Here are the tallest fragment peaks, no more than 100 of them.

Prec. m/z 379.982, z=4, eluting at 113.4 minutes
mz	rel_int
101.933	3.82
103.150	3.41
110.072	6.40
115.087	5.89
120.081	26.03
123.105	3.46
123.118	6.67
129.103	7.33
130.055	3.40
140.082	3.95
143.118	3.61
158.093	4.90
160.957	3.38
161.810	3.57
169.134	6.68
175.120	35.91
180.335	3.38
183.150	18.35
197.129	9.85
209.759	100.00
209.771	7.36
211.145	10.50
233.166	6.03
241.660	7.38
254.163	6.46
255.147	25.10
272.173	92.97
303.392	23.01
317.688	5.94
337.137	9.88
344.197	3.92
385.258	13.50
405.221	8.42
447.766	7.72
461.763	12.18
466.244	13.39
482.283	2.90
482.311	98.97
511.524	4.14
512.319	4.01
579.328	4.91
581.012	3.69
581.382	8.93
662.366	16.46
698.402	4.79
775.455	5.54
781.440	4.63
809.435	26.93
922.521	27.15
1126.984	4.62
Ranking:
#1 AKEHPVFLLPLPR: confident, 99%
Chemical formula: C73H117N19O16; Share of listed intensity explained: 65%; Neutral mass: 1515.899 Da; Stretches of unproven order: A1-H4, P5-V6
Assignments:
482.311: y4
272.173: y2
175.120: y1
922.521: b8
809.435: b7
120.081: Imm-F
255.147: y2-NH3
183.150: internal-LP-CO
662.366: b6
385.258: y3
466.244: b4
461.763: b8++
211.145: internal-LP
197.129: internal-PV
405.221: b7++
241.660: y4++
169.134: internal-PV-CO
254.163: y2-H2O
110.072: Imm-H
158.093: y1-NH3
781.440: a7
344.197: internal-PVF

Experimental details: Material from Drosophila melanogaster was analysed. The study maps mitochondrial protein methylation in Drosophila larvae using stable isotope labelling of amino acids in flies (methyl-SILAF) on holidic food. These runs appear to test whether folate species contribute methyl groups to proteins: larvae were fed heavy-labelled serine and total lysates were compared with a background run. enzyme=trypsin. Fragmentation | HCD.